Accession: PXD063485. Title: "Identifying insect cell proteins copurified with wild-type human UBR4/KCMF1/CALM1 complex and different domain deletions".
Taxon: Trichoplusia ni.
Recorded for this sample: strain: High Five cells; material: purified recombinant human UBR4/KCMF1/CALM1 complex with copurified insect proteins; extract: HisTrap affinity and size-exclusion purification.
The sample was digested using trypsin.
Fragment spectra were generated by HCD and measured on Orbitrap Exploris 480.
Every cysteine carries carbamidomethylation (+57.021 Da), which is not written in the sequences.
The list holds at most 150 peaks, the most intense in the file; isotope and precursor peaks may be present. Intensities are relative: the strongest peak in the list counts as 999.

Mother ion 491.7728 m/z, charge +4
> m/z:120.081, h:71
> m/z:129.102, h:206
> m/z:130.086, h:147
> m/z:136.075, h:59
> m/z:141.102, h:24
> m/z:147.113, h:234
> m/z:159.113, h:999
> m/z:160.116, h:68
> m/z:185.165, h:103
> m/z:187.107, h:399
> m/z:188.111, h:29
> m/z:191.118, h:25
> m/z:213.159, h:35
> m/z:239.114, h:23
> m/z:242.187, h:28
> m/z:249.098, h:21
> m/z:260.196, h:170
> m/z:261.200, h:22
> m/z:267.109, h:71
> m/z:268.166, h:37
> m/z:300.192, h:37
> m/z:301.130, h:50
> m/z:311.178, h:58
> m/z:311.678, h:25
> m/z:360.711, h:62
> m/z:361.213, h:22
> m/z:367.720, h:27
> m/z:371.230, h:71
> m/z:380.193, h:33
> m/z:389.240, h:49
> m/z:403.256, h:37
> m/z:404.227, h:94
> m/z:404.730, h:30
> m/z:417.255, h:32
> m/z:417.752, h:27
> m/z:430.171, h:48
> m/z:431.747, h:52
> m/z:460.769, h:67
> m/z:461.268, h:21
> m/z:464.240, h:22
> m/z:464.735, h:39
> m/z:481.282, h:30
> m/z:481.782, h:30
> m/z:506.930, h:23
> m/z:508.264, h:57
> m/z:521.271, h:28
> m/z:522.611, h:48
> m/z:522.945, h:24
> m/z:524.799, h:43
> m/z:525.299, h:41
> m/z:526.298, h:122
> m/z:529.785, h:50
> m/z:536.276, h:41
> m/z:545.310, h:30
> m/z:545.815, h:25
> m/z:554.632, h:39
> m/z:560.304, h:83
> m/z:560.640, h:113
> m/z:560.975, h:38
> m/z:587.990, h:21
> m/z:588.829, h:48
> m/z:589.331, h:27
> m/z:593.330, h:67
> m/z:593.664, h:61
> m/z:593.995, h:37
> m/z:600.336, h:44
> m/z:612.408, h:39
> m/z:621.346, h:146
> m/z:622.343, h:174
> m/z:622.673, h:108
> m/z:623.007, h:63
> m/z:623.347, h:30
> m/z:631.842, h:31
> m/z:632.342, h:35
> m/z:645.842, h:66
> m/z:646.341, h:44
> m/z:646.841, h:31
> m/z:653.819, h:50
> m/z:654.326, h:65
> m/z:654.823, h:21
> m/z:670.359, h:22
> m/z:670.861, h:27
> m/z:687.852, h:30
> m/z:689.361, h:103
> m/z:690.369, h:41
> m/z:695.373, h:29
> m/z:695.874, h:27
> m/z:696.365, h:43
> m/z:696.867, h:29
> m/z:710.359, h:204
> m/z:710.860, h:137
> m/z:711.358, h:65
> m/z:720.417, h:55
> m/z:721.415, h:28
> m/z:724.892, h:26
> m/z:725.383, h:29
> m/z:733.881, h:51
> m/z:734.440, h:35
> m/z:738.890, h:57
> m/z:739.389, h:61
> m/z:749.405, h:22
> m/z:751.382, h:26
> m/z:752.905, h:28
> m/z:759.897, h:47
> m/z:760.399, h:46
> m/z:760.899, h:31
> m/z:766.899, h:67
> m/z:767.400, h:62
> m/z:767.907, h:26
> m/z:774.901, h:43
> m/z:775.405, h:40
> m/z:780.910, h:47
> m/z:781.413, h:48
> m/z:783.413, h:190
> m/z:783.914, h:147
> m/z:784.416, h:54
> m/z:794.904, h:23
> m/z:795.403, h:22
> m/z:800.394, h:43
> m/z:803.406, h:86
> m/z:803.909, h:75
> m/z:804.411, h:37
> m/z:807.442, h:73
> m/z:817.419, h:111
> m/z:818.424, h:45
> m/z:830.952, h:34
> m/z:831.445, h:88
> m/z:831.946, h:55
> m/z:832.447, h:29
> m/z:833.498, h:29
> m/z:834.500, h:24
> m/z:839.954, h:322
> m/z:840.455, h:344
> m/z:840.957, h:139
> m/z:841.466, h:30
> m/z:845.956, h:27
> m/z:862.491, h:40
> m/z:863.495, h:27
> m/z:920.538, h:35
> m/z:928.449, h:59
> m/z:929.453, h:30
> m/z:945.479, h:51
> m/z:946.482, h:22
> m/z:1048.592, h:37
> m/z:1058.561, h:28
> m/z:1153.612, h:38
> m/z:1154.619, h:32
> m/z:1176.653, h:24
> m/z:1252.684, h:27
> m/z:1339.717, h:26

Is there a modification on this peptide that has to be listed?
None to report.

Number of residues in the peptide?
The peptide is 16 residues long.

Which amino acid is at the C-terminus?
It is lysine (K).

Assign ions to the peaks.
y1-H2O at 129.10, y1-NH3 at 130.09, Imm-Y at 136.08, y1 at 147.11, a2 at 159.11, a2 iso1 at 160.12, internal-VL-CO at 185.17, b2 at 187.11, b2 iso1 at 188.11, internal-VL at 213.16, internal-HE-CO at 239.11, y2-H2O at 242.19, internal-HE-H2O at 249.10, y2 at 260.20, y2 iso1 at 261.20, internal-HE at 267.11, b3-H2O at 268.17, internal-SVL at 300.19, internal-YH at 301.13, y3-H2O at 371.23, internal-HEI at 380.19, y3 at 389.24, internal-YHE at 430.17, y7-H2O(2+) at 464.24, internal-VRHD at 508.26, y8-NH3(2+) at 521.27, y12(3+) at 522.61, y12(3+) iso1 at 522.95, y4 at 526.30, y8(2+) at 529.79, y13(3+) at 560.30, y13(3+) iso1 at 560.64, y13(3+) iso2 at 560.98, y14(3+) at 593.33, y14(3+) iso1 at 593.66, y14(3+) iso2 at 594.00, y15(3+) at 622.34, y15(3+) iso1 at 622.67, y15(3+) iso2 at 623.01, y5 at 689.36, y5 iso1 at 690.37, y11(2+) at 733.88, y12-NH3(2+) at 774.90, y12-NH3(2+) iso1 at 775.41, y12(2+) at 783.41, y12(2+) iso1 at 783.91, y12(2+) iso2 at 784.42, y6-NH3 at 800.39, y6 at 817.42, y6 iso1 at 818.42, y13-H2O(2+) at 830.95, y13-NH3(2+) at 831.45, y13-NH3(2+) iso1 at 831.95, y13-NH3(2+) iso2 at 832.45, y13(2+) at 839.95, y13(2+) iso1 at 840.46, y13(2+) iso2 at 840.96, y13(2+) iso3 at 841.47, y7-NH3 at 928.45, y7-NH3 iso1 at 929.45, y7 at 945.48, y7 iso1 at 946.48, y8 at 1058.56

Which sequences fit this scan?
VSVLVRHDLQQYHEIK (prob. 99%)

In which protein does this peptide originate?
Disks large homolog 5 (LOC113497825, A0A7E5VZ57), residues 1480 to 1495.

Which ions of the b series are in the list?
b2.